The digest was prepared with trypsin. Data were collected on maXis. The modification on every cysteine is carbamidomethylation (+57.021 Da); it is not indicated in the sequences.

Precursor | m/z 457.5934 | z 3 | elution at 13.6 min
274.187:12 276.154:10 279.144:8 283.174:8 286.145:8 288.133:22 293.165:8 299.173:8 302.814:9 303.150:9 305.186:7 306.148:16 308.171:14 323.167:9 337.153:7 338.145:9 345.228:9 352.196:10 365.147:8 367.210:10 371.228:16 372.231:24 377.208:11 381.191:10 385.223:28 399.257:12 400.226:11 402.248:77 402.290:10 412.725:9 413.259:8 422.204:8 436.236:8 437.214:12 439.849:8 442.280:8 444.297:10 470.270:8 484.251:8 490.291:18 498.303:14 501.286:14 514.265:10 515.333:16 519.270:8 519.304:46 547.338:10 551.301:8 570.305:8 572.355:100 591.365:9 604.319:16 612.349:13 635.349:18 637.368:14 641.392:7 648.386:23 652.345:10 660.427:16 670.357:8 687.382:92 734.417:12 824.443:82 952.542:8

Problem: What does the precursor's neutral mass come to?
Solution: 1369.758 Da, from (m/z − 1.00728) × 3.

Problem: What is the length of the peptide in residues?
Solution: 12 residues in total.

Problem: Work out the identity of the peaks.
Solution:
mz,ion
274.187,y2 +VR
402.248,y3 +Q
515.333,y4 +I
572.355,y5 +G
687.382,y6 +D
824.443,y7 +H
412.725,y7++
952.542,y8 +K
612.349,y11++ +GTI
306.148,b3 +FGT
385.223,y3-NH3
498.303,y4-NH3
670.357,y6-NH3
288.133,b3-H2O
299.173,int(GIQ)
381.191,int(KHD)

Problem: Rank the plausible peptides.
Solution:
* FGTIKHDGIQVR, 99%

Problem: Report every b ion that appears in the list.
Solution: b3.

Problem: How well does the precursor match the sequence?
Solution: Error +8.6 ppm vs. calculated m/z 457.5895.

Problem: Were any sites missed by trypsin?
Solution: 1: after K5.

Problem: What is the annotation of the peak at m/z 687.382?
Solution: m/z 687.382 represents y6, namely the last 6 residues (DGIQVR), charge 1+.